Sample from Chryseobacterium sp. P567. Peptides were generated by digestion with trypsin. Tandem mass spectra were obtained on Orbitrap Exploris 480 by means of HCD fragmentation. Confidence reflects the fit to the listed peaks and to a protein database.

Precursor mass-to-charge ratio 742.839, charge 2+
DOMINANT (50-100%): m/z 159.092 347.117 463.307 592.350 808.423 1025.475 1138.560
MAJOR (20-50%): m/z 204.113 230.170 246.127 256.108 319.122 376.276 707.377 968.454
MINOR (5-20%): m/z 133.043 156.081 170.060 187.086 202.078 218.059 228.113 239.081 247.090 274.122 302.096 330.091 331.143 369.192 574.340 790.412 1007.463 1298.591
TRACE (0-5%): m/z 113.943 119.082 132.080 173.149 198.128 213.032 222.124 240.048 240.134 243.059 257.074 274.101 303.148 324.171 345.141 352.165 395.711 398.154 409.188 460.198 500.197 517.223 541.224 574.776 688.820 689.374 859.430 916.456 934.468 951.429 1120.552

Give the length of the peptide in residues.
A total of 10 residues.

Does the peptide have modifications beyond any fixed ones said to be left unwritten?
Yes. Modification(s): carbamidomethylation on C2, carbamidomethylation on C5 and a TMT 6/10/11-plex tag on K10.

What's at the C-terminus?
K, lysine.

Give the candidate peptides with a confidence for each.
WC(cam)LGC(cam)TDESK(tmt)
Confidence: 0.99
Could also be: nothing close

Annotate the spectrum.
376.28 is y1; 463.31 is y2; 592.35 is y3; 707.38 is y4; 808.42 is y5; 968.45 is y6; 1025.48 is y7; 1138.56 is y8; 1298.59 is y9; 347.12 is b2; 460.20 is b3; 517.22 is b4; 574.34 is y3-H2O; 790.41 is y5-H2O; 395.71 is y5-H2O++; 951.43 is y6-NH3; 1007.46 is y7-H2O; 1120.55 is y8-H2O; 319.12 is a2; 218.06 is internal-GC(cam); 246.13 is internal-C(cam)L-CO; 274.12 is internal-C(cam)L; 331.14 is internal-C(cam)LG; 133.04 is C(cam) immonium; 159.09 is W immonium; 230.17 is whole tag

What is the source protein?
Superoxide dismutase family protein (EG352_15020, A0AAD0Z1E0, Chryseobacterium indologenes), residues 124 to 133 (other genes whose proteins hold it: 1).

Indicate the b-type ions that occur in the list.
b2, b3 and b4.

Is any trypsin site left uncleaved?
No missed cleavages.